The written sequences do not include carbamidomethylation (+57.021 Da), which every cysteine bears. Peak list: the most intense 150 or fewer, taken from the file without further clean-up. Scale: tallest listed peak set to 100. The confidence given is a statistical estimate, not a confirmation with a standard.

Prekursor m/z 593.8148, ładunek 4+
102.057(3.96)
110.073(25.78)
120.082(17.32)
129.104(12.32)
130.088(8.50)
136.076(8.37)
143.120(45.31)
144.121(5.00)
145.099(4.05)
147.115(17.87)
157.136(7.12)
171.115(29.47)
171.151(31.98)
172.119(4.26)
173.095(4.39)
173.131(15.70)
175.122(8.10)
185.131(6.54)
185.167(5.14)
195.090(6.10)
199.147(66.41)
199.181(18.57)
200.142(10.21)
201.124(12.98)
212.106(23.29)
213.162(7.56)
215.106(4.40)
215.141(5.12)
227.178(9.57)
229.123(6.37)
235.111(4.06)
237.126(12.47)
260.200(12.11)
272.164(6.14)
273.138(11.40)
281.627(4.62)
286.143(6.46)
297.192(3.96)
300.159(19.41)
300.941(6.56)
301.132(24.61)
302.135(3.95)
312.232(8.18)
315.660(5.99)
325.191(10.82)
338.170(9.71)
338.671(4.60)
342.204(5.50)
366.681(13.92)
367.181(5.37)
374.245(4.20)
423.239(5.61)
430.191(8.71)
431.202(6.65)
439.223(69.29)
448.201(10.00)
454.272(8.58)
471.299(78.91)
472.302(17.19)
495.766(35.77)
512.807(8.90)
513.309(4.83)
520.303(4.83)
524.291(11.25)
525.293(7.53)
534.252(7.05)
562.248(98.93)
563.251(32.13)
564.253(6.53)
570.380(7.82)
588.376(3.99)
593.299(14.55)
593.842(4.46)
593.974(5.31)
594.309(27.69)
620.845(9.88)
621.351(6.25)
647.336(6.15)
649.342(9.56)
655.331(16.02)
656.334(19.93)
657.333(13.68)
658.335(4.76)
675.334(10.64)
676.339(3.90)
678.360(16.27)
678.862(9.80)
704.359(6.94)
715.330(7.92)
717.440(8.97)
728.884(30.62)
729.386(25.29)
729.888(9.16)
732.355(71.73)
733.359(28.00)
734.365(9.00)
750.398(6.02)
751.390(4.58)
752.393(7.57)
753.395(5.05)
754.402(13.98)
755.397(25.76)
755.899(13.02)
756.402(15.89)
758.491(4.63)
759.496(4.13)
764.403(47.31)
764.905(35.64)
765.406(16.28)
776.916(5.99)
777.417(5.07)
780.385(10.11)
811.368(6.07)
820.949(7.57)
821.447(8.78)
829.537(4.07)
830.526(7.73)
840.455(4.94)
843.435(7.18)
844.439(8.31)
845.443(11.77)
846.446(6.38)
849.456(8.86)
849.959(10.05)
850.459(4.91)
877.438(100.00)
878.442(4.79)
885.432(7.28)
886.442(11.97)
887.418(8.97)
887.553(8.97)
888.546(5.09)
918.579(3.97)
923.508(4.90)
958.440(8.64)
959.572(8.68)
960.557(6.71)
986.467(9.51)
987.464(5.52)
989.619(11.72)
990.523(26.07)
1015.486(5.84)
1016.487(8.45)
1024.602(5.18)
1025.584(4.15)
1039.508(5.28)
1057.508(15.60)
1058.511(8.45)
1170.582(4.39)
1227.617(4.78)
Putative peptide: HYFNIGIATDTDHGLFVPNIK (0.99)
Modified residues: none
Elemental formula: C110H162N28O31
Monoisotopic mass: 2371.1961 Da
Mass error: +14.3 ppm
Intensity explained: 51%
Cleavages seen: 17 of 20
Fragment matches:
Imm-H	110.073
Imm-F	120.082
y1-H2O	129.104
y1-NH3	130.088
Imm-Y	136.076
AT-CO internal	145.099
y1	147.115
IA-CO internal	157.136
AT internal	173.095
IA internal	185.131
HG internal	195.090
PN internal	212.106
y2	260.200
a2	273.138
b4^2	281.627
b2	301.132
b2 isotope	302.135
PNI internal	325.191
b5^2	338.170
b5^2 isotope	338.671
y9^3	342.204
b6^2	366.681
b6^2 isotope	367.181
y3	374.245
b3-H2O	430.191
b3	448.201
y4-NH3	454.272
y4	471.299
y4 isotope	472.302
y9^2	512.807
y9^2 isotope	513.309
a4	534.252
b4	562.248
b4 isotope	563.251
b4 2nd isotope	564.253
y11^2	620.845
y11^2 isotope	621.351
a5	647.336
b5	675.334
b5 isotope	676.339
y12^2	678.360
y12^2 isotope	678.862
a6	704.359
b6-NH3	715.330
y6	717.440
y13^2	728.884
y13^2 isotope	729.386
y13^2 2nd isotope	729.888
b6	732.355
b6 isotope	733.359
b6 2nd isotope	734.365
y14-H2O^2	755.397
y14-H2O^2 isotope	755.899
y14-H2O^2 2nd isotope	756.402
y14^2	764.403
y14^2 isotope	764.905
y14^2 2nd isotope	765.406
y15^2	820.949
y15^2 isotope	821.447
y7	830.526
y16-H2O^2	840.455
b7	845.443
b7 isotope	846.446
y16^2	849.456
y16^2 isotope	849.959
y16^2 2nd isotope	850.459
y8	887.553
y9	1024.602
Probable second peptide in the scan: GLEMVMTTFR [z=2] - b2 171.115, y1 175.122, b3 300.159, y3 423.239, b4 431.202, y4 524.291, y5 655.331, y6 754.402

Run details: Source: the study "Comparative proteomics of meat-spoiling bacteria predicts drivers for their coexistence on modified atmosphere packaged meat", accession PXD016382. Conditions of this sample: material: bacterial cells; medium: meat simulation medium; time: exponential growth phase. Enzymatic digestion was performed using trypsin. These are HCD spectra acquired on Q Exactive HF-X.